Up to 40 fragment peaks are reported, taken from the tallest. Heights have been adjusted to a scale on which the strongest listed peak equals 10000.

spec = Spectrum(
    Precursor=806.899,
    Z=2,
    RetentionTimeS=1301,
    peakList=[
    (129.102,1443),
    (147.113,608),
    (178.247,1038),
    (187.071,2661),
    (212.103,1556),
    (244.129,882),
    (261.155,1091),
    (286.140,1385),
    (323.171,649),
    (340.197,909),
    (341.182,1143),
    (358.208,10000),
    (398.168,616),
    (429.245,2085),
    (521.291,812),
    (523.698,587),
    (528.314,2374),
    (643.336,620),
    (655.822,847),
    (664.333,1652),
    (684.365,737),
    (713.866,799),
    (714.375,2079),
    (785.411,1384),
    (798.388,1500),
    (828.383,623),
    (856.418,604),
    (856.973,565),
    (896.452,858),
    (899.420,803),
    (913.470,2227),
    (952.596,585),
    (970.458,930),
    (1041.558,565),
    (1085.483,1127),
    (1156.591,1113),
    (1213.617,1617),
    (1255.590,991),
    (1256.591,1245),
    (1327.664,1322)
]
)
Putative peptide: DAVNGN(deam)KQAADVAPNK, confident, 98%
Modifications: deamidation on N6
Monoisotopic mass: 1611.7853 Da
Explained intensity: 90%
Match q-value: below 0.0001
Precursor neutral mass: 1611.783 Da
Peak annotations: 147.11 [y1]; 261.16 [y2]; 358.21 [y3]; 429.25 [y4]; 528.31 [y5]; 643.34 [y6]; 714.38 [y7]; 785.41 [y8]; 913.47 [y9]; 1041.56 [y10]; 521.29 [y10^2+]; 1156.59 [y11]; 1213.62 [y12]; 1327.66 [y13]; 664.33 [y13^2+]; 713.87 [y14^2+]; 187.07 [b2]; 286.14 [b3]; 828.38 [b8]; 899.42 [b9]; 970.46 [b10]; 1085.48 [b11]; 1255.59 [b13]; 129.10 [y1-18]; 244.13 [y2-17]; 340.20 [y3-18]; 341.18 [y3-17]; 896.45 [y9-17]; 655.82 [y13-17^2+]; 798.39 [p-17^2+]; 212.10 [int. PN]; 1256.59 [b13 13C]

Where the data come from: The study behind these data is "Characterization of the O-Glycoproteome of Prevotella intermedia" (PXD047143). Species: Prevotella intermedia ATCC 25611 = DSM 20706. Experimental condition: strain: ATCC 25611. The protease used was trypsin. Measured on Orbitrap Fusion Lumos.